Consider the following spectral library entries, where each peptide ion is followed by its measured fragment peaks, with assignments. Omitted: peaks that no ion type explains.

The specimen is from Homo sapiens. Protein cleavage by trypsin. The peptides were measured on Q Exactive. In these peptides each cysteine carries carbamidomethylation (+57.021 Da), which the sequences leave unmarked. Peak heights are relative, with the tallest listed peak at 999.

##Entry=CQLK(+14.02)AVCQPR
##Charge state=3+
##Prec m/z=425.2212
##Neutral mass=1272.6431
idx,M/Z,I,label
1,175.119,447,y1+
2,255.144,159,y2-NH3+
3,272.171,420,y2+
4,289.096,186,b2+
5,383.203,135,y3-NH3+
6,400.230,180,y3+
7,543.233,77,y4-NH3+
8,560.258,897,y4+
9,598.297,110,b5-NH3+
10,615.328,292,b5+
11,659.331,236,y5+
12,730.365,536,y6+
13,872.475,365,y7+
14,985.561,587,y8+
15,1096.593,999,y9-NH3+
16,1113.619,199,y9+
Match probability: 0.90